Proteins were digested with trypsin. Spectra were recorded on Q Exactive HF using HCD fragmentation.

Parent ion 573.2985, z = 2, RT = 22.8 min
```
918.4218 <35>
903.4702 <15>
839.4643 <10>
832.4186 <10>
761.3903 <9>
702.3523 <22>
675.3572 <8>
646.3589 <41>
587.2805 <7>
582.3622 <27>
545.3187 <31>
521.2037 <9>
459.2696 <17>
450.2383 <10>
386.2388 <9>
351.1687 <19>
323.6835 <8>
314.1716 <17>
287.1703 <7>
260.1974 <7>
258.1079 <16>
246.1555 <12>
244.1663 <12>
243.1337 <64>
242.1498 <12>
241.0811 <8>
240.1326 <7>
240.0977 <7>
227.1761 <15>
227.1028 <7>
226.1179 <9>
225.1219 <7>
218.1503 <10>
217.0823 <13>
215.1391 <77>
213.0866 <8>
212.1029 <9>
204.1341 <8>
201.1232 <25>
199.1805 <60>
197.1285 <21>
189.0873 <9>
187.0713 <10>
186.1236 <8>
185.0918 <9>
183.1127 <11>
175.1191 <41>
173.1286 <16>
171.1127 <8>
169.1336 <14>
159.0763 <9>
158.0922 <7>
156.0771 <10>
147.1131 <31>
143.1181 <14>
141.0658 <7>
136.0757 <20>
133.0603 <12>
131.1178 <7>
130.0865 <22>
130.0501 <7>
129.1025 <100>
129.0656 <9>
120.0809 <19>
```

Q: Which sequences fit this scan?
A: LEAADPVVM[Oxidation]GK 99%

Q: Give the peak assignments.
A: y1-H2O 129.1025, y1-NH3 130.0865, y1 147.1131, y2-H2O 186.1236, y2 204.1341, a2 215.1391, b2-H2O 225.1219, b2 243.1337, int(AAD) 258.1079, y3-CH4SO 287.1703, b3 314.1716, y6(2+) 323.6835, y3 351.1687, y4-CH4SO 386.2388, y4 450.2383, y6-CH4SO 582.3622, y6 646.3589, y7 761.3903, y8 832.4186, y9-CH4SO 839.4643

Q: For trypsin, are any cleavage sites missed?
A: Missed sites: 0.

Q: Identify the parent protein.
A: 2-oxoglutarate dehydrogenase complex component E1 (Ogdh, Q60597), residues 377 to 387.

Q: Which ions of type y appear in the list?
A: y1, y2, y3, y4, y6, y7 and y8.